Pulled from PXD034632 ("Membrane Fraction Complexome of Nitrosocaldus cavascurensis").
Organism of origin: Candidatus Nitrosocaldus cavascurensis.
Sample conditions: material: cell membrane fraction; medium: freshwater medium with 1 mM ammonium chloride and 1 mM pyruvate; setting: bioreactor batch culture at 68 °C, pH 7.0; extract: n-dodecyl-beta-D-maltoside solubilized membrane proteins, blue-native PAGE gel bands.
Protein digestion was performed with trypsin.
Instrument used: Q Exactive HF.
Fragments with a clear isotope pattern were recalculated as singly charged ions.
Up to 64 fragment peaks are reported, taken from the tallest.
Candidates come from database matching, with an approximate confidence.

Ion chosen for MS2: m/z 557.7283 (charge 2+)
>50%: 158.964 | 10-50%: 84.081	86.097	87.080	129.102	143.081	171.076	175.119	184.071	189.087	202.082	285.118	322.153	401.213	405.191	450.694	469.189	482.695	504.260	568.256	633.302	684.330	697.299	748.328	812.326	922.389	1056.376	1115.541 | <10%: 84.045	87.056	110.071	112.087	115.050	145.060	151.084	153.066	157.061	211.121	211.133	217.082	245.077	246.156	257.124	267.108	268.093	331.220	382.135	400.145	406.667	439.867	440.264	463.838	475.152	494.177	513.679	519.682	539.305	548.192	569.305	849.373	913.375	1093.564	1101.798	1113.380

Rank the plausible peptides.
GGSTDEVM[Oxidation]M[Oxidation]R (firm)

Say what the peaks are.
748.328 -> y6-64 | 812.326 -> y6 | 469.189 -> y3 | 697.299 -> y5 | 504.260 -> y4-64 | 175.119 -> y1 | 633.302 -> y5-64 | 568.256 -> y4 | 405.191 -> y3-64 | 285.118 -> b4-18 | 202.082 -> b3 | 322.153 -> y2 | 184.071 -> b3-18 | 849.373 -> y7-64 | 115.050 -> b2 | 112.087 -> R-17 immonium | 406.667 -> y6^2 | 84.045 -> E-18 immonium | 87.056 -> a2 | 400.145 -> b5-18 | 913.375 -> y7

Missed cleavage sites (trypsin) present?
Count: 0.

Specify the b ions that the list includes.
b2 and b3.

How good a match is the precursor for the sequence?
The calculated m/z is 557.7288, so the error is -0.9 ppm.